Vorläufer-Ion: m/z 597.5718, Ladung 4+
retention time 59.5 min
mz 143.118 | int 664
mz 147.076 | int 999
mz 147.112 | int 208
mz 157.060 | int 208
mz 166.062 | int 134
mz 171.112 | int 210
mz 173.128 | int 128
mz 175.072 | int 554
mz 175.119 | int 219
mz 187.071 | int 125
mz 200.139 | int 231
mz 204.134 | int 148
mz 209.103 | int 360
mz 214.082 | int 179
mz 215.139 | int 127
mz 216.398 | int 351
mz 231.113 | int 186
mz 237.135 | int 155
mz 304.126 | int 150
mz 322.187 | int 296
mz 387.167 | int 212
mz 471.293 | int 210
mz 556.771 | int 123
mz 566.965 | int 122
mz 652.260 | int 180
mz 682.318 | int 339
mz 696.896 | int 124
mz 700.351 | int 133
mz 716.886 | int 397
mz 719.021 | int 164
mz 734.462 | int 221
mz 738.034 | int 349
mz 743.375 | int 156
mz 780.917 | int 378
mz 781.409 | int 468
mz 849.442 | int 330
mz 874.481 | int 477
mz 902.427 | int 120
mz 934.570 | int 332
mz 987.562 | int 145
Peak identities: 143.118 = a2; 147.112 = y1; 171.112 = b2; 696.896 = y13²⁺; 734.462 = y6; 934.570 = y8
Peptide: AVTGYKDPYSGQSVSLFQALKK - 0.60
Precursor neutral mass: 2386.258 Da

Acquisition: organism=Bos taurus. Sample details: material: anterior pituitary; time: 21 weeks of age. enzyme=trypsin. Mass spectrometer Q Exactive HF, fragmentation HCD.